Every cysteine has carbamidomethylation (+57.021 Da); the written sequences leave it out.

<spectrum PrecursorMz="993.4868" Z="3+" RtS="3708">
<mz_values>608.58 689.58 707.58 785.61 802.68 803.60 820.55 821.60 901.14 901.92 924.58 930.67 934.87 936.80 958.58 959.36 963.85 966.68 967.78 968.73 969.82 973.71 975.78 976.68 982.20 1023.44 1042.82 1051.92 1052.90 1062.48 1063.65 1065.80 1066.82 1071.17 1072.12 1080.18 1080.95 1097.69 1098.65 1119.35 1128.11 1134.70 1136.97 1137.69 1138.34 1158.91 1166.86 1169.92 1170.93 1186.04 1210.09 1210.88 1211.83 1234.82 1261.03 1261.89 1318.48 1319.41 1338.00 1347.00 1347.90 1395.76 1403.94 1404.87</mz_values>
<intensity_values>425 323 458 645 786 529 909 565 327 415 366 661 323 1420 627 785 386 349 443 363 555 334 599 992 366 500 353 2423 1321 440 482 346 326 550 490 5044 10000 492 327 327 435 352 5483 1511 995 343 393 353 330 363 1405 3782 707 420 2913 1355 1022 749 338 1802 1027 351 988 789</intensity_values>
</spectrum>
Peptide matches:
  ATNGDTFLGGEDFDNTILNYLVGEFKK, probability 99%
PTMs: none; Elemental formula: C134H200N32O45; Calculated monoisotopic mass: 2977.4345 Da; Precursor error: +1.4 ppm; Matched intensity: 45%; Backbone bonds with an ion: 11 of 26; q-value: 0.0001; Protein's organism: Chlamydomonas reinhardtii; Measured neutral mass: 2977.439 Da
Annotated peaks: 608.58 [y5]; 820.55 [y7 or b8]; 901.14 [y15^2+]; 958.58 [y16^2+]; 966.68 [y8-NH3]; 1051.92 [y18^2+]; 1063.65 [b11]; 1080.18 [y19^2+ or b20^2+]; 1097.69 [y9]; 1098.65 [y9 iso1]; 1136.97 [y20^2+ or b21^2+]; 1210.09 [y21^2+]; 1210.88 [y10]; 1211.83 [y10 iso1]; 1261.03 [y22^2+]; 1318.48 [y23^2+]; 1347.00 [y24^2+]; 1403.94 [y25^2+]

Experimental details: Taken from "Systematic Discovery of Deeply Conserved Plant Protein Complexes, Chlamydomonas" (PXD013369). Biological source: Chlamydomonas reinhardtii. Co-fractionation mass spectrometry (CF-MS) of Chlamydomonas reinhardtii native protein extracts, used to find conserved plant protein complexes. Whole-organism extract of strain UTEX 90 was separated by size exclusion and by ion exchange chromatography. An attempted nuclear extract of the cell-wall-less strain UTEX 2337 was separated by size exclusion. Each fraction was analysed by LC-MS/MS. Sample conditions: run type: fraction series; material: whole cells; fraction: 50. Digestion protease: trypsin. Precursors were fragmented using CID. The fragment scans are low resolution (about ±0.5 m/z).